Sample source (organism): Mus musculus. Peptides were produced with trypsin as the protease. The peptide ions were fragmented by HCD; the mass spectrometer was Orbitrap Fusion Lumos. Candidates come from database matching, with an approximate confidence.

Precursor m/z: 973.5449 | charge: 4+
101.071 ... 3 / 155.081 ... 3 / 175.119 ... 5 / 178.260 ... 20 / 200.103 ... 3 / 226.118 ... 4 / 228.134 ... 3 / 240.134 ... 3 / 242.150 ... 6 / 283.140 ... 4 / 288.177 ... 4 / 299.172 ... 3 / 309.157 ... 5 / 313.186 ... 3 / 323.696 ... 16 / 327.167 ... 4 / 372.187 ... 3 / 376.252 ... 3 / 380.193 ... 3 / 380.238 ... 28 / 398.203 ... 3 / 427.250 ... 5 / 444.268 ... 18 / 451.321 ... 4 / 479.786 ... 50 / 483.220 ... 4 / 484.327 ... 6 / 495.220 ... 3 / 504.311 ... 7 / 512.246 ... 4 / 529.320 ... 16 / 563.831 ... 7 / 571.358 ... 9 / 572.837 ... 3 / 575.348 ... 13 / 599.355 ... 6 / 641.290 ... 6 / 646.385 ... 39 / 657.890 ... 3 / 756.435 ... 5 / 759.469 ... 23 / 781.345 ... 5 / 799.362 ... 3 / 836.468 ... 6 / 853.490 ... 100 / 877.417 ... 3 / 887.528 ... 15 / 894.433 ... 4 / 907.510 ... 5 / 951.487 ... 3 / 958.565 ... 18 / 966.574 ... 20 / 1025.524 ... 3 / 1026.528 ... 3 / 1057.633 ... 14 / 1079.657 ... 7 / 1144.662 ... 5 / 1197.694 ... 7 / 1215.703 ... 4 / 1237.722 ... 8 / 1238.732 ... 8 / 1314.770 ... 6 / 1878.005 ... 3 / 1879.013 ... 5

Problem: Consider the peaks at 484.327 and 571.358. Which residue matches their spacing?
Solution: Observed 87.031, residue mass 87.032, matched to serine (S).

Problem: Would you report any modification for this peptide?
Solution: Yes. Present: a TMTpro tag on the N-terminus.

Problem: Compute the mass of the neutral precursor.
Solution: 3890.150 Da. Working: subtract the proton mass 1.00728 from the m/z, then multiply by 4.

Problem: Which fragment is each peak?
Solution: 101.071: imm. Q; 155.081: internal-PG; 175.119: y1; 200.103: internal-QA; 226.118: internal-PGA; 228.134: internal-VQ; 242.150: internal-LQ; 283.140: internal-PGQ; 299.172: internal-QAV; 313.186: internal-ALQ; 327.167: internal-PGAT; 372.187: internal-VQSG; 376.252: b1; 398.203: internal-PGATA; 427.250: y8^2+; 484.327: y4; 504.311: b2; 512.246: internal-PGATAN; 571.358: y5; 575.348: b3; 646.385: b4; 756.435: y7; 759.469: b5; 836.468: y8-NH3; 853.490: y8; 887.528: b6; 958.565: b7; 966.574: y9; 1057.633: b8; 1079.657: y10; 1144.662: b9; 1197.694: b10-H2O; 1215.703: b10; 1237.722: y12; 1238.732: y12 13C; 1314.770: b11; 1878.005: y19; 1879.013: y19 13C

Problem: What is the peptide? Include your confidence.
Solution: [+304.2071]-AQAALQAVSAVQSGNLSLPGATANEGTLLPGQSPVLR (0.90)